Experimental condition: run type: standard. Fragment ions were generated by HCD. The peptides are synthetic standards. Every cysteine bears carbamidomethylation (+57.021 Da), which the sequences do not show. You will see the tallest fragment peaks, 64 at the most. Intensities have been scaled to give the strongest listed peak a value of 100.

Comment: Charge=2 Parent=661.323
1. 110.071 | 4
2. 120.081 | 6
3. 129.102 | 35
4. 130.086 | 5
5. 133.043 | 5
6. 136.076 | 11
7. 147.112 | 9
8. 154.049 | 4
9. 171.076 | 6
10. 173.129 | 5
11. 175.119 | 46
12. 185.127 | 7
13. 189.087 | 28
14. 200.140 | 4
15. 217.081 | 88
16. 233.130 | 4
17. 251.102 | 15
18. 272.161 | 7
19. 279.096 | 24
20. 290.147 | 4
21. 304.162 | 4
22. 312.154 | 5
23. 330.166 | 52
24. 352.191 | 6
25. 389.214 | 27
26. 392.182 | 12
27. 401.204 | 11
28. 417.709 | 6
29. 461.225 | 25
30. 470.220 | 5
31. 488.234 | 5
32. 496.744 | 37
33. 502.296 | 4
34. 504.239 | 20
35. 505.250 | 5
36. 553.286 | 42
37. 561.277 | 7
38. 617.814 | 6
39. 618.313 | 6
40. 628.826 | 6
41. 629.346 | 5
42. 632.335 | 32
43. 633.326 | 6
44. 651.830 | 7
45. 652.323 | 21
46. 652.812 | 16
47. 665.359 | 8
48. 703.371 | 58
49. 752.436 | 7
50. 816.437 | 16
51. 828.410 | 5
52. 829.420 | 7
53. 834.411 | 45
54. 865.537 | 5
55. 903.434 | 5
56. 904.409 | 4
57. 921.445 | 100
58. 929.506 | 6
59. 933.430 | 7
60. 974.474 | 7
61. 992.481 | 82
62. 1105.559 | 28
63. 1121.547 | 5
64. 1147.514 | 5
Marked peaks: 175.119 -> y_1 | 290.147 -> y_2 | 389.214 -> y_3 | 504.239 -> y_4 | 632.335 -> y_5 | 703.371 -> y_6 | 352.191 -> y_6(2+) | 834.411 -> y_7 | 417.709 -> y_7(2+) | 921.445 -> y_8 | 461.225 -> y_8(2+) | 992.481 -> y_9 | 496.744 -> y_9(2+) | 1105.559 -> y_10 | 553.286 -> y_10(2+) | 217.081 -> b_2 | 330.166 -> b_3 | 401.204 -> b_4 | 488.234 -> b_5 | 933.430 -> b_9 | 903.434 -> y_8-H2O | 904.409 -> y_8-NH3 | 974.474 -> y_9-H2O | 312.154 -> b_3-H2O | 470.220 -> b_5-H2O | 189.087 -> a_2 | 652.323 -> prec-H2O(2+) | 652.812 -> prec-NH3(2+) | 185.127 -> internal-LA | 200.140 -> internal-AK | 272.161 -> internal-LAS
Proposed peptide: SELASMAKDVDR (99%)
Modifications: none
Calculated mass: 1320.6344 Da
Explained intensity: 76%
Backbone bonds with an ion: 10 of 11
Measured neutral mass: 1320.631 Da